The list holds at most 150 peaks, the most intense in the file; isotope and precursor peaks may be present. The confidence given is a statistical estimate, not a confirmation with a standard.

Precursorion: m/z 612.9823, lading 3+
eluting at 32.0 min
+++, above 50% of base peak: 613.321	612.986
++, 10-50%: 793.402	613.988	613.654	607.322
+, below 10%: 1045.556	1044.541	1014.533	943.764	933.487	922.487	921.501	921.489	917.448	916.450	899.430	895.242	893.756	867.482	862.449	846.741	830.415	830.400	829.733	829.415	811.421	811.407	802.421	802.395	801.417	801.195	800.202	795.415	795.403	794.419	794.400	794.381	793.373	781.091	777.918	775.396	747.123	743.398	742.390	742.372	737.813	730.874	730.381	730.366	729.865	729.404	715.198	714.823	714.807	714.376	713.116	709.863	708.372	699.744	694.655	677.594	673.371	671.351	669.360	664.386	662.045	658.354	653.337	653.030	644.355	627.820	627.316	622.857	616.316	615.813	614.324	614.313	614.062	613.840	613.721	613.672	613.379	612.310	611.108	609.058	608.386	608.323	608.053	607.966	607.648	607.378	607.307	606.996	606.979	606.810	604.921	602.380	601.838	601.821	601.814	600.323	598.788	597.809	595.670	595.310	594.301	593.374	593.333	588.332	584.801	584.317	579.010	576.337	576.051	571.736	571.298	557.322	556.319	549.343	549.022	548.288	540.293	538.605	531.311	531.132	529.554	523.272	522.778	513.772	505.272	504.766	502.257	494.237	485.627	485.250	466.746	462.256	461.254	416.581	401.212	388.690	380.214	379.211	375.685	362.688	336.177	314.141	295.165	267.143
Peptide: (ac)-AGRSAVSASSKWLDGFR
Estimated probability: 99%
Modified residues: acetylation on the N-terminus
Intensity explained: 68%
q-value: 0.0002
Organism: Mus musculus
Neutral mass: 1835.925 Da
Peak annotations: b(7)^2 336.177, b(8)-H2O^2 362.688, y(3) 379.211, y(3) 13C 380.214, y(6)-NH3^2 388.690, y(7)^2 461.254, b(5) 485.250, y(4) 494.237, y(8)^2 504.766, y(8)^2 13C 505.272, b(11)-H2O^2 513.772, b(11)^2 522.778, y(9)^2 548.288, a(6) 556.319, a(6) 13C 557.322, b(6) 584.317, b(12)-H2O^2 606.810, parent-H2O^3 606.979, b(12)-H2O^2 13C 607.307, y(5) 607.322, parent^3 612.986, parent^3 13C 613.321, parent^3 13C2 613.654, b(12)^2 615.813, y(11)^2 627.316, y(11)^2 13C 627.820, b(7)-H2O 653.337, b(7) 671.351, b(14)^2 729.865, b(14)^2 13C 730.366, b(14)^2 13C2 730.874, b(8) 742.390, b(8) 13C 743.398, y(6)-H2O 775.396, y(6) 793.402, y(6) 13C 794.400, y(6) 13C2 795.403, b(9)-H2O 811.407, b(9) 829.415, b(9) 13C 830.415, y(16)^2 862.449, b(10)-NH3 899.430, b(10) 916.450, b(10) 13C 917.448, y(7) 921.489, b(11) 1044.541

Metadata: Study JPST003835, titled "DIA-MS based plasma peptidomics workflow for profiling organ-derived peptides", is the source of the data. Sampled organism(s): Mus musculus. Recorded for this sample: material: liver; extract: endogenous peptide extract. A protease was not used on the sample before the peptides were measured. The mass spectrometer used for acquisition was timsTOF HT.